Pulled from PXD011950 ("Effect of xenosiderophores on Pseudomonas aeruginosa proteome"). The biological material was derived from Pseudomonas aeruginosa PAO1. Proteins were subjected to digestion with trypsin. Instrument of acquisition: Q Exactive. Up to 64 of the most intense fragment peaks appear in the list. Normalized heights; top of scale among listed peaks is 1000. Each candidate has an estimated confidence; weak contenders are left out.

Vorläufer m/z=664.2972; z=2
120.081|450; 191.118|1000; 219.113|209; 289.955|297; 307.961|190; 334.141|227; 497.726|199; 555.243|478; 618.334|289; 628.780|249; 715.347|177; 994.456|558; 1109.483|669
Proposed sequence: AFDSSSDGKNGSR
How sure: 0.90
Calculated mass: 1326.5800 Da
Precursor mass error: -0.1 ppm
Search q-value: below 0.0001
Protein: Anaerobically-induced outer membrane porin OprE (oprE, G3XDA5)
Location: 268-280
Organism: Pseudomonas aeruginosa
Order taken from the database: S4-D7, G8-R13
Fragment annotation: {"120.081": "Imm-F", "191.118": "a2", "219.113": "b2", "334.141": "b3", "497.726": "y10 2+", "555.243": "y11 2+", "618.334": "y6", "628.780": "y12 2+", "715.347": "y7-H2O", "994.456": "y10", "1109.483": "y11"}